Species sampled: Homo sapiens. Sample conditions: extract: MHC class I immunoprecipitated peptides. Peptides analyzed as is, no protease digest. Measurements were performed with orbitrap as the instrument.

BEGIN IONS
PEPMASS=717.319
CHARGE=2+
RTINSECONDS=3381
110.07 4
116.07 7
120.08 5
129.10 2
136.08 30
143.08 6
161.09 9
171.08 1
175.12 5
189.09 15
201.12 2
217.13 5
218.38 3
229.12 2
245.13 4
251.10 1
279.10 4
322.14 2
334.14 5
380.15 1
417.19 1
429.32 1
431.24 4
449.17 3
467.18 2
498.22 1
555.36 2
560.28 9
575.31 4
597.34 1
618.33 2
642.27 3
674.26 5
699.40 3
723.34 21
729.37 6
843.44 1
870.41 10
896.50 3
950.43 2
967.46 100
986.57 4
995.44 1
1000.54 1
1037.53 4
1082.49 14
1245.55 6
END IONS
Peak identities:
ion	m/z
y7	967.46
Y immonium	136.08
y5	723.34
b2	189.09
y8	1082.49
y6	870.41
a2	161.09
y4	560.28
y9	1245.55
F immonium	120.08
y1	175.12
b3-H2O	334.14
int(PF-CO)	217.13
y3	431.24
int(YD)	279.10
int(PF)	245.13
b4-H2O	449.17
b4	467.18
y7-NH3	950.43
b2-H2O	171.08
int(TYD)	380.15
int(YD-CO)	251.10
Suggested sequence: STYDPFYEQQR
Confidence: confident, 99%
Modifications: none | Explained intensity: 78% | Backbone bonds with an ion: 8 of 10 | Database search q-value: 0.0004 | Protein: Chromatin-remodeling ATPase INO80 (INO80, Q9ULG1) | Organism: Homo sapiens | Order taken from the database: S1-T2